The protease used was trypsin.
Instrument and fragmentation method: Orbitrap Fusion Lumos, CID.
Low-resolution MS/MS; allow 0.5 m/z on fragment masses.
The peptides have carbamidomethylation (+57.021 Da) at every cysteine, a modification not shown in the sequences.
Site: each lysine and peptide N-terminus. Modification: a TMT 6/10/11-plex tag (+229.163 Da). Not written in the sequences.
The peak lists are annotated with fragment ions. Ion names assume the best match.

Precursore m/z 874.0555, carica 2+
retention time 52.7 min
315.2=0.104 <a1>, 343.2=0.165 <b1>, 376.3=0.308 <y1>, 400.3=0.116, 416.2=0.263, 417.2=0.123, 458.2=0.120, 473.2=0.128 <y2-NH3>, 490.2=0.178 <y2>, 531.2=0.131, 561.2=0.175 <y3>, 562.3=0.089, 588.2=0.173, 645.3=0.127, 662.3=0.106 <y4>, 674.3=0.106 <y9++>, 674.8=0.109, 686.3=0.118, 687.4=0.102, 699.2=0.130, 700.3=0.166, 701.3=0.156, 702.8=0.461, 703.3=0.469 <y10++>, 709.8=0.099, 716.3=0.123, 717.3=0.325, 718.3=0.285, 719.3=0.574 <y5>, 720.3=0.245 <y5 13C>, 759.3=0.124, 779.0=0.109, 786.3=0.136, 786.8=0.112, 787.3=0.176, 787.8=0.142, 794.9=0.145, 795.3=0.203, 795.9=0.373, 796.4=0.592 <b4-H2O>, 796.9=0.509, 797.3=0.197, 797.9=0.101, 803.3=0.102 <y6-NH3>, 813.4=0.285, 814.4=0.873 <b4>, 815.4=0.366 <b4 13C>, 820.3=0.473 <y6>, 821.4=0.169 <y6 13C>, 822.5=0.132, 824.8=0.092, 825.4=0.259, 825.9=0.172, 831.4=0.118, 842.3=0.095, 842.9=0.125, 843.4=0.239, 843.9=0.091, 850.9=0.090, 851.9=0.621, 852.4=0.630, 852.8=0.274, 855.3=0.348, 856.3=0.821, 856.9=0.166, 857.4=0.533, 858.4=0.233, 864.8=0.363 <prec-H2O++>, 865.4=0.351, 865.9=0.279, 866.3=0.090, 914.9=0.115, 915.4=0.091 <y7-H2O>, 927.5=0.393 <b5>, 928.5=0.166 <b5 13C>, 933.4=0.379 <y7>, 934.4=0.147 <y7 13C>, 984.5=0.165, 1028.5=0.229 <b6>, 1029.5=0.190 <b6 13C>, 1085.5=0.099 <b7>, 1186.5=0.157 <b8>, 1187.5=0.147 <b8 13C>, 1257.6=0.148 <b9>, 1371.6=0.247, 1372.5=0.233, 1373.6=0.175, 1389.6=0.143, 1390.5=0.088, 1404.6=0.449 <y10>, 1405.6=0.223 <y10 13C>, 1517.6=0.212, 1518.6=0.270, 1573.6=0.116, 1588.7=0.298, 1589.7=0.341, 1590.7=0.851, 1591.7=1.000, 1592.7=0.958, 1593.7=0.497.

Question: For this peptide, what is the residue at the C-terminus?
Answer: That is lysine (K).

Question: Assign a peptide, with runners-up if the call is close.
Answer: LGGKLTGTANK - confident, 99%

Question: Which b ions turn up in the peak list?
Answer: b1, b4, b5, b6, b7, b8 and b9.

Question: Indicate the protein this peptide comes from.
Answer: Poly [ADP-ribose] polymerase 1 (PARP1, P09874, Homo sapiens), residues 415 to 425; number of other genes with the same peptide: 1.